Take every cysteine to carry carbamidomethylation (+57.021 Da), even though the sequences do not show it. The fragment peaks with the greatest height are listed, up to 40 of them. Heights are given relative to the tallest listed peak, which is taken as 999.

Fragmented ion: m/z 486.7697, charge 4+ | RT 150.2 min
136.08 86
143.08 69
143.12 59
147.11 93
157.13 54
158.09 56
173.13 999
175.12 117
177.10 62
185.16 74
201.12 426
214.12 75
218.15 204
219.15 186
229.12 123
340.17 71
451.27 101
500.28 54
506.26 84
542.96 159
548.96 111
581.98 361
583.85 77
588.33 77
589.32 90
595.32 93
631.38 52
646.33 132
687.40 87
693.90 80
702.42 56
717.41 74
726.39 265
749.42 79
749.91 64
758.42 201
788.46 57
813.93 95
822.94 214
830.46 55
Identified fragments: 147.11 y1, 218.15 y2, 589.32 y5, 717.41 y6, 788.46 y7, 451.27 y8 2+, 693.90 y12 2+, 758.42 y13 2+, 822.94 y14 2+, 548.96 y14 3+, 581.98 y15 3+, 201.12 b2, 813.93 y14-H2O 2+, 173.13 a2, 229.12 internal VE
Possible sequences:
1. SLVEEDKLELAKELEAK (confidence 99%)
Modifications: none; Theoretical neutral mass: 1943.0463 Da; Error: +1.7 ppm; Cleavages seen: 10 of 16; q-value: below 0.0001; Neutral mass: 1943.050 Da

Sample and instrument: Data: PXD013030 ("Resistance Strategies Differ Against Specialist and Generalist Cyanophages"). Sample details: organism: Synechococcus; treatment: cyanophage infection. The digesting enzyme was trypsin. The measurements used Q Exactive as the mass spectrometer and HCD for fragmentation.